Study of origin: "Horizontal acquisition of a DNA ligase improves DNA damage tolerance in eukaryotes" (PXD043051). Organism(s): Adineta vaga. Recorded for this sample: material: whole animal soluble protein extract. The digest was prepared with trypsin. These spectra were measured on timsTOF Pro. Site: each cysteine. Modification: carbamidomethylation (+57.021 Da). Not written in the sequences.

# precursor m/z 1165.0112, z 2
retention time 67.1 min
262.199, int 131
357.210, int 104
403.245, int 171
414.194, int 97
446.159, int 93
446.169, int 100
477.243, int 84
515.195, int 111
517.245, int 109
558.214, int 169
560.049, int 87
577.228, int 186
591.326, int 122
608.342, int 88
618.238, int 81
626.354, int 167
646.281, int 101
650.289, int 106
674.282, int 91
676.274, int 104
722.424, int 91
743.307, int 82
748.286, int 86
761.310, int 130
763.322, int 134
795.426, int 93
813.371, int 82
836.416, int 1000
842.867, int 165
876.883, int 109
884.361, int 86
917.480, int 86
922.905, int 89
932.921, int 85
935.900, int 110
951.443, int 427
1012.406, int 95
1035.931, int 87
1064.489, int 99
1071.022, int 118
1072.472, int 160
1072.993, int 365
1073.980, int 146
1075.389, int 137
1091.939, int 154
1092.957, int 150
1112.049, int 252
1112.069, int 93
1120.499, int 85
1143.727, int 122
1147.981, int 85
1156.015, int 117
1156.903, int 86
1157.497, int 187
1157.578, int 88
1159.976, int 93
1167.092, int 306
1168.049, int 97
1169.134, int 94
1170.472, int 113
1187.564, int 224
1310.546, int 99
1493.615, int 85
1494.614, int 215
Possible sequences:
1) ADMQSIDSYMHVDPYSNDIK (fairly high)
Modified residues: none
Calculated mass: 2328.0038 Da
Mass error: +1.7 ppm
Observed mass: 2328.008 Da
Order taken from the database: A1-Q4, S5-I6, S8-M10, H11-V12, P14-I19
Labelled peaks: y3-H2O at 357.210, b4 at 446.169, b5-H2O at 515.195, b6 at 646.281, b7-H2O at 743.307, b7 at 761.310, y7 at 836.416, y8 at 951.443, b19(2+) at 1091.939, y19-H2O(2+) at 1120.499, precursor-H2O(2+) at 1156.015, y10 at 1187.564, b13 at 1493.615